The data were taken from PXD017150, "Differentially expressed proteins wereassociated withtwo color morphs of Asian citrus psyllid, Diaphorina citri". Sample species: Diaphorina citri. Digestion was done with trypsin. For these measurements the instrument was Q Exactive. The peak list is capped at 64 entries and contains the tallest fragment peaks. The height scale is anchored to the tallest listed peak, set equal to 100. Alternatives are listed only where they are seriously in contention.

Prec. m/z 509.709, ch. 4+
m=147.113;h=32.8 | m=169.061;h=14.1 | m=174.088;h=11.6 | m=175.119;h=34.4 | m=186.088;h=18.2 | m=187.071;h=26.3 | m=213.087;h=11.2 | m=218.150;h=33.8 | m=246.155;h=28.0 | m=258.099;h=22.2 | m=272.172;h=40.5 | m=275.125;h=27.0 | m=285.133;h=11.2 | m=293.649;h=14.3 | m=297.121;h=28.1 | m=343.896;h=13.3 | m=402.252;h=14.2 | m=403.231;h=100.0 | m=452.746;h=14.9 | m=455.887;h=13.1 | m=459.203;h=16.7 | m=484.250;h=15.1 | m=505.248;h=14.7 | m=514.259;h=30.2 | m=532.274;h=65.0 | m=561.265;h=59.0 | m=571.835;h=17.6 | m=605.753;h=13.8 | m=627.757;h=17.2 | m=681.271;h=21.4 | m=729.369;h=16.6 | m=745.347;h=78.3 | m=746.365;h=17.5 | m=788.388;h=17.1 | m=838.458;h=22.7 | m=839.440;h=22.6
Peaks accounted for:
y_4 403.231
y_5 532.274
y_2 218.150
y_1 147.113
y_5-H2O 514.259
y_6 681.271
b_11^2 627.757
b_2-CH4SO 213.087
Suggested sequence: M(+15.99)EKDSAM(+15.99)DKADTC(+45.99)EGQAK (confidence 90%)
PTMs: oxidation on M1, oxidation on M7 and methylthio (MMTS) blocking on C13 | Formula: C77H130N22O34S4 | Calculated monoisotopic mass: 2034.8003 Da | Intensity explained: 33% | Bonds covered: 6 of 17 | Protein match: Tropomyosin-1 isoform X1 (LOC103507752, A0A1S4EA30) | Observed mass: 2034.807 Da | Residues the ladder does not order: M1-D11, G15-Q16